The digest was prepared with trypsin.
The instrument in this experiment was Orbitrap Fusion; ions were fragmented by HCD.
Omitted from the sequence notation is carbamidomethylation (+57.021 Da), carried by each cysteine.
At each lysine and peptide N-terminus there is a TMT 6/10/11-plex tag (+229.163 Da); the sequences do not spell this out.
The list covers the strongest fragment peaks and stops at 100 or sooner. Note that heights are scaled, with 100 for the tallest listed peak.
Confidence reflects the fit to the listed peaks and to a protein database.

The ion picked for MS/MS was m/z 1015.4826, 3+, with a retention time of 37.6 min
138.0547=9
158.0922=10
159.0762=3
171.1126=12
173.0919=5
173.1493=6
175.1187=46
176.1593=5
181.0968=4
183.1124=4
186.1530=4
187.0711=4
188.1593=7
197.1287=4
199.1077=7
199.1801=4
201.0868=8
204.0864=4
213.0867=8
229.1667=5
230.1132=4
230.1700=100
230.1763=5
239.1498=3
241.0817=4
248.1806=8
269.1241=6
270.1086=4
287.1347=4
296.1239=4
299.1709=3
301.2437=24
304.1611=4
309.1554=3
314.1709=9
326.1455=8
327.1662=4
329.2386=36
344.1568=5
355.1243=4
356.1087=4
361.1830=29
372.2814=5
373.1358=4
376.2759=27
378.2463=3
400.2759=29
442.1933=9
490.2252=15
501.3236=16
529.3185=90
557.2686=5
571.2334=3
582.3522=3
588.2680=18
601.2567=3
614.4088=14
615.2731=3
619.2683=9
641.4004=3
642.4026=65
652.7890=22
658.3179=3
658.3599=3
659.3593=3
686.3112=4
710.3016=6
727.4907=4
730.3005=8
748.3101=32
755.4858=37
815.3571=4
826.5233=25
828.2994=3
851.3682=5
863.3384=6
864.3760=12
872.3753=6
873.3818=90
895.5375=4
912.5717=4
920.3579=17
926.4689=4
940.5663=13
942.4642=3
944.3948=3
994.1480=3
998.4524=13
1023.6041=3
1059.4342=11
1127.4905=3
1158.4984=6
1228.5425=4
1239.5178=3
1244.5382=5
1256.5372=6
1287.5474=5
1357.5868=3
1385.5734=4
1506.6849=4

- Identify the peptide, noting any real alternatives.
  1) VAELLANM[Oxidation]PDPTQDEVRGDEEEGER 0.99

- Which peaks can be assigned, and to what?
  158.09 (y1-NH3), 159.08 (EG-CO internal), 171.11 (PT-CO internal), 173.09 (AE-CO internal), 175.12 (y1), 181.10 (y3++), 187.07 (EG internal), 199.11 (PT internal), 201.09 (AE internal), 213.09 (PD internal), 230.11 (TQ internal), 230.17 (tag ion), 287.13 (y2-NH3), 299.17 (LAN internal), 301.24 (a1), 304.16 (y2), 309.16 (PTQ-H2O internal), 314.17 (AEL internal), 327.17 (PTQ internal), 329.24 (b1), 344.16 (y3-NH3), 355.12 (QDE-H2O internal), 361.18 (y3), 372.28 (a2), 373.14 (QDE internal), 400.28 (b2), 442.19 (DPTQ internal), 490.23 (y4), 501.32 (a3), 529.32 (b3), 571.23 (PTQDE internal), 588.27 (y10++), 601.26 (y5-H2O), 614.41 (a4), 619.27 (y5), 642.40 (b4), 652.79 (y11++), 710.30 (y12++), 727.49 (a5), 730.30 (y6-H2O), 748.31 (y6), 755.49 (b5), 826.52 (b6), 863.34 (y7), 864.38 (y15-H2O++), 873.38 (y15++), 912.57 (a7), 920.36 (y8), 940.57 (b7), 994.15 (parent-CH4SO+++), 1023.60 (b8-CH4SO), 1059.43 (y9-NH3), 1158.50 (y10-NH3), 1287.55 (y11-NH3)

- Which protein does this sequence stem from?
  Ryanodine receptor 2 (Ryr2, B0LPN4), residues 4315 to 4339 (shared; other genes: 1).